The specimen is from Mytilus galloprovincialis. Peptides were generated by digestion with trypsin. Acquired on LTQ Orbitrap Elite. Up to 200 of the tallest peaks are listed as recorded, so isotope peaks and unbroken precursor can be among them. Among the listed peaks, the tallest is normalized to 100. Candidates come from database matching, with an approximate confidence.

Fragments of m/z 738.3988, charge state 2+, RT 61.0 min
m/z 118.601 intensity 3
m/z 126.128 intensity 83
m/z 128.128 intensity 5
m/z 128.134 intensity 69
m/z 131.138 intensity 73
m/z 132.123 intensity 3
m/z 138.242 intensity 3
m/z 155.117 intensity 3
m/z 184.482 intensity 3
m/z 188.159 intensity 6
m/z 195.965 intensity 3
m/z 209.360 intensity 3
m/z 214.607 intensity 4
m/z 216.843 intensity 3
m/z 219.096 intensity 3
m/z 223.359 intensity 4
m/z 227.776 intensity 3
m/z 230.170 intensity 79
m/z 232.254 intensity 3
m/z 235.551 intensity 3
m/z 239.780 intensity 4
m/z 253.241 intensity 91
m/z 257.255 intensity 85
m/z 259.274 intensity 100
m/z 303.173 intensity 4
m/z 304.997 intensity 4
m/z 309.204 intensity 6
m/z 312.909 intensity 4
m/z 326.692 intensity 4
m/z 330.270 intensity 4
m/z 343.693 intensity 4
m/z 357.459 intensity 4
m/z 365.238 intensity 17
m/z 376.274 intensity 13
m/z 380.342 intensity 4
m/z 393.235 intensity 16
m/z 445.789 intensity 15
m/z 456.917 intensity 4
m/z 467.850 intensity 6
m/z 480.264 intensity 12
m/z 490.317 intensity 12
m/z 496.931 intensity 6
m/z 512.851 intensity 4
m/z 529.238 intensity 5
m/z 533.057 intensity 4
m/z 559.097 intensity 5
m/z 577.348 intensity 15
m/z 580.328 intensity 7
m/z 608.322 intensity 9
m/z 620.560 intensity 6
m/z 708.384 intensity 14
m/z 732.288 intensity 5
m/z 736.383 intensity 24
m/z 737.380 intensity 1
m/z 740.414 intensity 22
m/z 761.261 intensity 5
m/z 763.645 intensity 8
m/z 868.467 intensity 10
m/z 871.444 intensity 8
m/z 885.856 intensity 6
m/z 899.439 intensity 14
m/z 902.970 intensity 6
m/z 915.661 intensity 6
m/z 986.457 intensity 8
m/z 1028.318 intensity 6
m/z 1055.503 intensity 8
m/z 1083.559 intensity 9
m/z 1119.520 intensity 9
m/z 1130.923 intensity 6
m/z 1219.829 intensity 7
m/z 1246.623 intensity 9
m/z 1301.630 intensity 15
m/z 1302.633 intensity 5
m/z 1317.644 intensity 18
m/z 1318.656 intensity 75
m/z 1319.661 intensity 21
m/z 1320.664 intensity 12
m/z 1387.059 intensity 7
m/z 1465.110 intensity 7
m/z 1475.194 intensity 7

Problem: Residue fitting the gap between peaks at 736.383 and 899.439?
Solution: The gap is 163.056, which matches tyrosine (Y), residue mass 163.063.

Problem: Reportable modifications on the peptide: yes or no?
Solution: Yes, specifically a TMT 6/10/11-plex tag on the N-terminus and a TMT 6/10/11-plex tag on K8.

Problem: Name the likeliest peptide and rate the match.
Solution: [TMT6plex]-YSQQYSNK[TMT6plex]
Probability correct: 0.99
Not ruled out: none

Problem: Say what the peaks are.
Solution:
- tag reporter, 126.128
- tag reporter, 128.128
- tag reporter, 128.134
- tag reporter, 131.138
- tag ion, 230.170
- a1, 365.238
- y1, 376.274
- b1, 393.235
- b2, 480.264
- y2, 490.317
- y3, 577.348
- a3, 580.328
- b3, 608.322
- a4, 708.384
- b4, 736.383
- b4 13C, 737.380
- y4, 740.414
- y5, 868.467
- a5, 871.444
- b5, 899.439
- y7, 1083.559

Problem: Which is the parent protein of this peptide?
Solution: Oligosaccharyltransferase complex subunit gamma (MGAL_10B039783, A0A8B6DQT8), residues 106 to 113.

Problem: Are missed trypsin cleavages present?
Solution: Count: 0.

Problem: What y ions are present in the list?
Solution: y1, y2, y3, y4, y5 and y7.

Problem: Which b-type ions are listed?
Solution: b1, b2, b3, b4 and b5.